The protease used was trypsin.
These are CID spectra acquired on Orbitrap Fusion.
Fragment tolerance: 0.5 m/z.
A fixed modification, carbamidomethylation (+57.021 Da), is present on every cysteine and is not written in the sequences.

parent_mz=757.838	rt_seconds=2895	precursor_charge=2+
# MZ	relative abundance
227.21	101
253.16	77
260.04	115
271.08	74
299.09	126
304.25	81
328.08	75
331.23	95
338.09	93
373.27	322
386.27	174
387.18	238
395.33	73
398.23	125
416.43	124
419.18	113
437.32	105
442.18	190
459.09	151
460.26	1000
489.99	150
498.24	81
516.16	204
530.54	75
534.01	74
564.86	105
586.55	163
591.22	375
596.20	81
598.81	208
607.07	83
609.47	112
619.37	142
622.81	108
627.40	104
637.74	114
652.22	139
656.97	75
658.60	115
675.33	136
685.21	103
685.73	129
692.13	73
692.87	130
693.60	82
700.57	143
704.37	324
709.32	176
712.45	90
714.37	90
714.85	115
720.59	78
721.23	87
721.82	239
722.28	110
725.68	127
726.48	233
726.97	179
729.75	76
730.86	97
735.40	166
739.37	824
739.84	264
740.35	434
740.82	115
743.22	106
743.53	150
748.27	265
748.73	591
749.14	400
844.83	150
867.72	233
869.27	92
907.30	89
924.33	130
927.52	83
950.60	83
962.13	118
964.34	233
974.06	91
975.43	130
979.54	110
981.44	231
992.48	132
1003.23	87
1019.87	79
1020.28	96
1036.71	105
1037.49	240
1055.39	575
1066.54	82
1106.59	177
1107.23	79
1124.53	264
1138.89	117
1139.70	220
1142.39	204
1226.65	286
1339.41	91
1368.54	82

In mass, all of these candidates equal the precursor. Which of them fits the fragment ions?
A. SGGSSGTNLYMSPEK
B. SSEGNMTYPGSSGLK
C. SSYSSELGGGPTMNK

SGGSSGTNLYMSPEK, choice A. Ion matches (b and y): 15 for A, 4 for B and 6 for C.

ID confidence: 0.98
Fragment assignments: b4-H2O+ (271.08); y3+ (373.27); y4+ (460.26); b7-H2O+ (516.16); b7+ (534.01); y5+ (591.22); y14++ (714.37); precursor-H2O++ (748.73); b10+ (924.33); y8+ (981.44); b11-H2O+ (1037.49); b11+ (1055.39); b12-H2O+ (1124.53); y10+ (1139.70); b12+ (1142.39); y11+ (1226.65); b14+ (1368.54)